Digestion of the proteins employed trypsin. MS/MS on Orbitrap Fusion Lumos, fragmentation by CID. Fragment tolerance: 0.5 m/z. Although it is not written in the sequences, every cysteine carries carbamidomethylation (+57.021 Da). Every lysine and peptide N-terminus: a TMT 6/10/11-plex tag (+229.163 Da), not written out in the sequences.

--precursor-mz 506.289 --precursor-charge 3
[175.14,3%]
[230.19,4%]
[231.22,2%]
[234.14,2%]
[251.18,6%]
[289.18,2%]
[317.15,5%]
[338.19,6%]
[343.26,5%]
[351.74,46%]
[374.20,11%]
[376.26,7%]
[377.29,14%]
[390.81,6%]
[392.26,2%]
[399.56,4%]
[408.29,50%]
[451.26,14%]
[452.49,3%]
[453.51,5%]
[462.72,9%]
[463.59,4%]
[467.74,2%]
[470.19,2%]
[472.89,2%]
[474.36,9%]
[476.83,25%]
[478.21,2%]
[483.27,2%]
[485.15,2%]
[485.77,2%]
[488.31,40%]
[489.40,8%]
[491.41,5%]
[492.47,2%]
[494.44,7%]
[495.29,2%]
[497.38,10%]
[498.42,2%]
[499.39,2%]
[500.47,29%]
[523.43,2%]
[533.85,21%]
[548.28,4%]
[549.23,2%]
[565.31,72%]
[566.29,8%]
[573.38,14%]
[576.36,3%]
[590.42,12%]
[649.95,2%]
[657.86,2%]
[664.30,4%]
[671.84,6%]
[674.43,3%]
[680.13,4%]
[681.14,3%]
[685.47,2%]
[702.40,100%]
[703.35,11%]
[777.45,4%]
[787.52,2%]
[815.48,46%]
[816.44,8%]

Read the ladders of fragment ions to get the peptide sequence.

Precursor (3+) at m/z 506.289: neutral mass 1515.845 Da.

y series from the C-terminal end, starting value H2O + H+ (19.018):
y1 175.14: +156.12 = R
y2 338.19: +163.05 = Y
y3 451.26: +113.07 = L/I
y4 565.31: +114.05 = N
From the final y ion to the whole peptide (MH+): 951.54 = a stretch of undetermined residues

Here is the b series, read from the N-terminus and starting from a proton (1.007):
b1 343.26: +342.25 = L/I with the terminal +229.16
b2 474.36: +131.10 = M
b3 573.38: +99.02 = V

Across the two ladders, b 573.38 to the complement of y 565.31: 379.17 = a stretch of undetermined residues

Combined: LMV[379.17]NLYR. These steps give only the mass of each gap. Any L could be I.

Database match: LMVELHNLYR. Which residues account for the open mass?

379.17 = ELH (calculated 379.186)
Total: 1515.843 Da calculated, 1515.845 Da from the precursor.

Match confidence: very high
Matched peaks: 175.14 -> y1; 338.19 -> y2; 451.26 -> y3; 565.31 -> y4; 351.74 -> y5++; 343.26 -> b1; 474.36 -> b2; 573.38 -> b3; 476.83 -> b6++; 533.85 -> b7++; 590.42 -> b8++; 671.84 -> b9++; 548.28 -> y4-NH3; 408.29 -> y6++ or b5++; 702.40 -> y5 or b4; 815.48 -> y6 or b5; 500.47 -> prec-H2O+++; 549.23 -> y4-NH3 iso1; 566.29 -> y4 iso1